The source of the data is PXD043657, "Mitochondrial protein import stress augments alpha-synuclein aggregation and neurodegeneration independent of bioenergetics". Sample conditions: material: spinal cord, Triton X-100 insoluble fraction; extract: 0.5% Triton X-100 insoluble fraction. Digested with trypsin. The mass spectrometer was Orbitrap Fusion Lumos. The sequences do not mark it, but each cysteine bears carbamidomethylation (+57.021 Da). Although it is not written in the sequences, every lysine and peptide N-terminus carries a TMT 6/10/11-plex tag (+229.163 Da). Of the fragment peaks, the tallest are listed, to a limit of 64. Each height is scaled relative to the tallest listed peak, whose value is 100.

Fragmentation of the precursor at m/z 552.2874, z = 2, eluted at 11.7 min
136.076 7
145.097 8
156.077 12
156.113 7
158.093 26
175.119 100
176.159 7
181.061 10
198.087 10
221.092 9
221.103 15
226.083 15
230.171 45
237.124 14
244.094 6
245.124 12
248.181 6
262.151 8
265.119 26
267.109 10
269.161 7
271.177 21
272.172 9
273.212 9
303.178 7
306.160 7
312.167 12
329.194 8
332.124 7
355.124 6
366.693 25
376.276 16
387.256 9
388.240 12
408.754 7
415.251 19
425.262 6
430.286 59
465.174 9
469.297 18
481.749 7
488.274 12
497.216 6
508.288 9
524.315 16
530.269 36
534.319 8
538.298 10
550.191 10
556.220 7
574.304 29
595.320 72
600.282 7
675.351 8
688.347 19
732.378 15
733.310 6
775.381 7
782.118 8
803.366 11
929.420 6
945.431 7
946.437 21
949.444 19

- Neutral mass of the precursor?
  That works out to 1102.560 Da: (m/z − 1.00728) × 2.

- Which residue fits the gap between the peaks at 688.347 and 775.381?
  They sit 87.034 apart, and that matches serine (S) (residue mass 87.032).

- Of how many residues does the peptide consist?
  Its length is 9 residues.

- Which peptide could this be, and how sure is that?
  * ASADNSPGR	99%

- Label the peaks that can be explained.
  y1 at 175.119, y3 at 329.194, y5 at 530.269, y8 at 803.366, b2 at 388.240, b4 at 574.304, b5 at 688.347, b6 at 775.381, y1-NH3 at 158.093, y3-NH3 at 312.167, a1 at 273.212, whole tag at 230.171